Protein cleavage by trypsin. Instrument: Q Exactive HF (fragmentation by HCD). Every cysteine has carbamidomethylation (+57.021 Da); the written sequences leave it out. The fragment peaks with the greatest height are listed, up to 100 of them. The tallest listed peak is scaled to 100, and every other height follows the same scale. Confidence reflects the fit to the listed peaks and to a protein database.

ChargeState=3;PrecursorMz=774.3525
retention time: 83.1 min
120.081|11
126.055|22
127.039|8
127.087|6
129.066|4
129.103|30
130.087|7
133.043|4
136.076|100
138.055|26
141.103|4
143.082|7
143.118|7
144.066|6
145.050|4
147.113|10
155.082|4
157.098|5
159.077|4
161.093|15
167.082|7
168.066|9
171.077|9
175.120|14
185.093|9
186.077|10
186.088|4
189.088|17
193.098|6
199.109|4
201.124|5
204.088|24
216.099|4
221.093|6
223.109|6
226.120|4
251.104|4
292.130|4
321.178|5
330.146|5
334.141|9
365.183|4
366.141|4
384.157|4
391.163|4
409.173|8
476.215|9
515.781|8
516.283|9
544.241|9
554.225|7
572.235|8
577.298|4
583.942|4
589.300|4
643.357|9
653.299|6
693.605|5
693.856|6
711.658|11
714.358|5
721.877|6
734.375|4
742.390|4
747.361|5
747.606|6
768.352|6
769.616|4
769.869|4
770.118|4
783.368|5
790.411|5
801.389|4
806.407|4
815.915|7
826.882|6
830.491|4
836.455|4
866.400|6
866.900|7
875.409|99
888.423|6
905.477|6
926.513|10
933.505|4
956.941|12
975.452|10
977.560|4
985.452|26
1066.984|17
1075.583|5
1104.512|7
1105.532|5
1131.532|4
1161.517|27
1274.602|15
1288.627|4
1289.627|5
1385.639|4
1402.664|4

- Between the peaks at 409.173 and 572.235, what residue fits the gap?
  Between the peaks lies a gap of 163.062, matching tyrosine (Y), for which the residue mass is 163.063.

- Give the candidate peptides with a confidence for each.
  TSYGYPSYQLGESSSHQQSSK (99%)

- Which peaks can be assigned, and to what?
  129.103: y1-H2O+, 130.087: y1-NH3+, 136.076: imm(Y), 147.113: y1+, 157.098: PS-CO internal, 161.093: y3++, 167.082: PS-H2O internal, 171.077: b2-H2O+, 185.093: PS internal, 189.088: b2+, 193.098: YG-CO internal, 216.099: QS internal, 221.093: YG internal, 223.109: SY-CO internal, 251.104: SY internal, 292.130: YQ internal, 321.178: y3+, 334.141: b3-H2O+, 384.157: YGY internal, 391.163: b4-H2O+, 409.173: b4+, 476.215: PSYQ internal, 544.241: y10-NH3++, 554.225: b5-H2O+, 572.235: b5+, 577.298: y5+, 589.300: PSYQL internal, 711.658: y19+++, 714.358: y6+, 768.352: parent-H2O+++, 783.368: y14++, 801.389: y7+, 826.882: y15++, 866.400: y16-H2O++, 866.900: y16-NH3++, 875.409: y16++, 888.423: y8+, 956.941: y17++, 975.452: y9+, 985.452: y18++, 1066.984: y19++, 1161.517: y11+, 1274.602: y12+, 1385.639: y13-NH3+, 1402.664: y13+